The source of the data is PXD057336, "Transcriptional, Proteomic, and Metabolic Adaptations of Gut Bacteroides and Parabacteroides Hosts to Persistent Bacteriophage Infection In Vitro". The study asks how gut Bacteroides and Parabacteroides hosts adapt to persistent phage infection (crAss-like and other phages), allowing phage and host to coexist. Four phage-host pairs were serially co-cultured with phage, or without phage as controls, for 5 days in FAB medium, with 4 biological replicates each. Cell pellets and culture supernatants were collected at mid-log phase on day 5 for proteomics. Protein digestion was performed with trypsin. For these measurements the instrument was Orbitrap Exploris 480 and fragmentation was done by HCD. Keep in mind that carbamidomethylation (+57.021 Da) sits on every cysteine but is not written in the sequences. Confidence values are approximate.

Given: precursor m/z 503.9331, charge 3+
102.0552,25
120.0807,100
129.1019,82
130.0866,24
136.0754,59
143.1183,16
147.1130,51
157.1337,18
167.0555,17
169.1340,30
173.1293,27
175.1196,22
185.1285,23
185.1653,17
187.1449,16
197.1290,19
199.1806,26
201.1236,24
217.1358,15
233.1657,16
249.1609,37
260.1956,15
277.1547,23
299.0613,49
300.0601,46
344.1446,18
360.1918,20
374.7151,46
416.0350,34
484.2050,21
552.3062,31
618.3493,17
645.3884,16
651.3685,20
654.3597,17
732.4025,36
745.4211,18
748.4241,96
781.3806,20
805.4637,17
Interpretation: DDIASFLPVYLEK, probability 90%
Formula: C71H108N14O22; Error: +0.8 ppm; Backbone bonds with an ion: 5 of 12; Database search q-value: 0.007; Neutral mass: 1508.777 Da; Residues whose order the peaks leave open: D1-I3, A4-L7, Y10-E12
Labelled peaks: 147.1130 -> y1; 552.3062 -> y4; 651.3685 -> y5; 748.4241 -> y6; 374.7151 -> y6(2+); 344.1446 -> b3; 129.1019 -> y1-H2O; 130.0866 -> y1-NH3; 484.2050 -> b5-H2O; 360.1918 -> internal PVY; 102.0552 -> immonium E; 120.0807 -> immonium F; 136.0754 -> immonium Y